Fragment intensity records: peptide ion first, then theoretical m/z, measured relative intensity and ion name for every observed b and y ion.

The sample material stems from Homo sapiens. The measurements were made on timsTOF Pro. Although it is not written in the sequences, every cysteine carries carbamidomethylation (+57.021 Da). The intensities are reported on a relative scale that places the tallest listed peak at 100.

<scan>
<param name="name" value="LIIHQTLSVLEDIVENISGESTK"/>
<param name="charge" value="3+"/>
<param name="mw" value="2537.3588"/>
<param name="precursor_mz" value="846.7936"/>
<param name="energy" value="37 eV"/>
<mz>248.160 335.193 477.318 503.308 521.257 532.267 559.850 605.377 608.289 624.372 681.885 706.425 710.844 721.373 738.427 787.961 819.509 835.416 852.483 906.541 909.504 964.458 966.046 1005.609 1009.562 1063.527 1118.693 1176.611 1247.736 1291.638 1362.763 1533.764</mz>
<intensity>49.0 50.5 42.0 100.0 5.0 68.5 67.5 35.0 79.0 50.5 90.0 13.5 34.5 49.0 51.5 66.0 27.0 27.0 32.5 47.5 23.5 42.5 40.0 41.5 36.0 24.5 11.5 30.0 26.0 44.5 11.0 33.0</intensity>
<label>"y2" "y3" "b4" "b9(2+)" "y5" "y10(2+)" "b10(2+)" "b5" "y6" "b11(2+)" "b12(2+)" "b6" "y13(2+)" "y7" "b13(2+)" "b14(2+)" "b7" "y8" "b15(2+)" "b8" "b16(2+)" "y9" "b17(2+)" "b9" "b18(2+)" "y10" "b10" "y11" "b11" "y12" "b12" "y14"</label>
</scan>

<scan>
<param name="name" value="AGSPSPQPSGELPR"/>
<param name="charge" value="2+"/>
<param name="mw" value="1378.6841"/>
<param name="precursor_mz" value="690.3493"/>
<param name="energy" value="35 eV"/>
<mz>385.256 400.183 571.320 625.294 658.352 755.405 883.463 980.516 995.443 1067.548 1164.601</mz>
<intensity>49.2 55.4 33.3 34.9 13.3 41.5 11.8 100.0 20.5 34.9 32.3</intensity>
<label>"y3" "b5" "y5" "b7" "y6" "y7" "y8" "y9" "b11" "y10" "y11"</label>
</scan>

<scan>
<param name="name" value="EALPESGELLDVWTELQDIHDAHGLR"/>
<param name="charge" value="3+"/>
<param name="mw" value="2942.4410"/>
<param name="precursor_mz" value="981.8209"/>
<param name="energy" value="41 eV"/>
<mz>314.171 668.347 813.362 926.447 952.966 1009.508 1066.050 1315.646</mz>
<intensity>67.2 77.3 75.0 57.8 38.3 67.2 55.5 100.0</intensity>
<label>"b3" "y6" "b8" "b9" "y16(2+)" "y17(2+)" "y18(2+)" "y23(2+)"</label>
</scan>

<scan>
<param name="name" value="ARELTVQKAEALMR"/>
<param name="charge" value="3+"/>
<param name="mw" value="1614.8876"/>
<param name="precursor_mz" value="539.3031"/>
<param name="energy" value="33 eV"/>
<mz>306.159 357.188 490.281 563.814 571.320 573.819 599.333 619.323 670.388 690.360 798.447 818.455</mz>
<intensity>41.0 51.1 46.0 69.8 38.8 15.8 71.2 100.0 79.2 55.4 7.2 60.4</intensity>
<label>"y2" "b3" "y4" "b10(2+)" "b5" "y10(2+)" "b11(2+)" "y5" "b6" "y6" "b7" "y7"</label>
</scan>

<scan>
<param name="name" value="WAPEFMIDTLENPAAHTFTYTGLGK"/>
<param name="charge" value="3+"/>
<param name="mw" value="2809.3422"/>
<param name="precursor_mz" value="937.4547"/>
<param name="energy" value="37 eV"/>
<mz>204.134 258.124 374.240 484.219 598.309 631.287 739.398 762.328 803.897 860.439 875.412 886.467 910.963 912.425 968.476 1025.018 1090.538 1124.573 1164.073 1195.611 1277.120 1606.786</mz>
<intensity>80.9 54.8 100.0 51.6 50.3 37.6 26.8 33.8 53.5 31.8 47.8 21.7 54.8 39.5 49.0 64.4 59.2 14.6 5.7 42.0 43.9 31.8</intensity>
<label>"y2" "b2" "y4" "b4" "y11(2+)" "b5" "y7" "b6" "y15(2+)" "y16(2+)" "b7" "y8" "y17(2+)" "b16(2+)" "y18(2+)" "y19(2+)" "y20(2+)" "y10" "y21(2+)" "y11" "y23(2+)" "y15"</label>
</scan>

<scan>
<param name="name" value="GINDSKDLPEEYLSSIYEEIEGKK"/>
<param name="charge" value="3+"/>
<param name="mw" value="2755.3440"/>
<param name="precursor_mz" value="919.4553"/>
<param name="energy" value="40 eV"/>
<mz>681.315 703.398 730.337 737.857 843.421 844.425 1195.620 1282.652</mz>
<intensity>100.0 26.0 51.0 50.0 12.0 11.5 25.5 18.8</intensity>
<label>"b12(2+)" "y6" "b7" "b13(2+)" "b8" "y14(2+)" "y10" "y11"</label>
</scan>